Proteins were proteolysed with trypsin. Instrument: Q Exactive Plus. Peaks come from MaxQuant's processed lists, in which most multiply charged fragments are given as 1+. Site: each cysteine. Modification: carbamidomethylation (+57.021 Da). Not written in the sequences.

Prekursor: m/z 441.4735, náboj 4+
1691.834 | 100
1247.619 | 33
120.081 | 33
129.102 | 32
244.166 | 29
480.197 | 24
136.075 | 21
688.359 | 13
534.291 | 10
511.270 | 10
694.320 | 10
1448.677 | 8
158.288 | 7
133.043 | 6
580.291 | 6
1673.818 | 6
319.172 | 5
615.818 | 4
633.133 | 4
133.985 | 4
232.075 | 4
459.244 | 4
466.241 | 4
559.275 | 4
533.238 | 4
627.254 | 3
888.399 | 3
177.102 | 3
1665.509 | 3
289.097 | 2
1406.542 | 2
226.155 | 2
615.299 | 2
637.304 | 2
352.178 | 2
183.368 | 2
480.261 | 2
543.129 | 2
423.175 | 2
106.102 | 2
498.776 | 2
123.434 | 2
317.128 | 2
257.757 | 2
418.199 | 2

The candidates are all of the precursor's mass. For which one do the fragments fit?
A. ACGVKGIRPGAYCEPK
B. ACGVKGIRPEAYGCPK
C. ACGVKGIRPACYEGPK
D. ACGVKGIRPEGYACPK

Candidate A. Compare the matched b and y ions: 12 for A, 8 for B, 8 for C and 8 for D.

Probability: 99%
What each peak is:
  1691.83 y15
  1247.62 y11
  129.10 y1-H2O
  244.17 y2
  136.08 Imm-Y
  688.36 y12 2+
  534.29 b11 2+
  511.27 y14 3+
  133.04 Imm-C(cam)
  1673.82 y15-H2O
  615.82 b12 2+
  232.08 b2
  459.24 y12 3+
  533.24 y4
  289.10 b3
  226.16 y2-H2O
  498.78 b10 2+
  317.13 internal-CGV